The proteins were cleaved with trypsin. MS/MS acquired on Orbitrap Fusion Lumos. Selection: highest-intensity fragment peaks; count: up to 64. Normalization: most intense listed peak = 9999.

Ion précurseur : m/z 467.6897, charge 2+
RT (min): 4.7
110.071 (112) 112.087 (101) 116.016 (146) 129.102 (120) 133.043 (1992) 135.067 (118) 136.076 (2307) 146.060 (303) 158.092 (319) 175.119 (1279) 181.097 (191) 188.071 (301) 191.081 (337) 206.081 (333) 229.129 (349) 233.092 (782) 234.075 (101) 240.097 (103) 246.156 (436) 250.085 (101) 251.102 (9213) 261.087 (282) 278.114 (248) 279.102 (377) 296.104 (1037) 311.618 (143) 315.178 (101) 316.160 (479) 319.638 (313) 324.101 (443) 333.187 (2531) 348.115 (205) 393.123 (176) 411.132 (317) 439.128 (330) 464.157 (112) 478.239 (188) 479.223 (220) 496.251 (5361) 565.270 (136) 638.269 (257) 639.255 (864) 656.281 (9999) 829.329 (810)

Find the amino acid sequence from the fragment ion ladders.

In neutral form, the 2+ precursor at m/z 467.6897 has a mass of 933.365 Da.

y ions read from the C-terminal end; the starting point is water plus a proton (19.018):
y1 175.119: +156.101 = R
y2 246.156: +71.037 = A
y3 333.187: +87.031 = S
y4 496.251: +163.064 = Y
y5 656.281: +160.030 = C(+57.02)
Gap between the last y ion and the whole peptide (MH+): 278.09 = perhaps D + Y, or F + M, or M + M(+15.99) (order unknown)

Result: [278.09 Da]C(cam)YSAR, incomplete where a mass is shown.

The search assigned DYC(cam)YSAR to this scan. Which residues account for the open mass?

278.09 Da is DY, whose residues add up to 278.090.
Total: 933.365 Da calculated, 933.365 Da from the precursor.

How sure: 0.99
Fragment annotation:
112.087,imm R-NH3
133.043,imm C(cam)
136.076,imm Y
158.092,y1-NH3
175.119,y1
229.129,y2-NH3
246.156,y2
251.102,a2
261.087,b2-H2O
296.104,internal-YC(cam)-CO
315.178,y3-H2O
316.160,y3-NH3
319.638,y5-H2O^2+
324.101,internal-YC(cam)
333.187,y3
411.132,a3
439.128,b3
478.239,y4-H2O
479.223,y4-NH3
496.251,y4
638.269,y5-H2O
639.255,y5-NH3
656.281,y5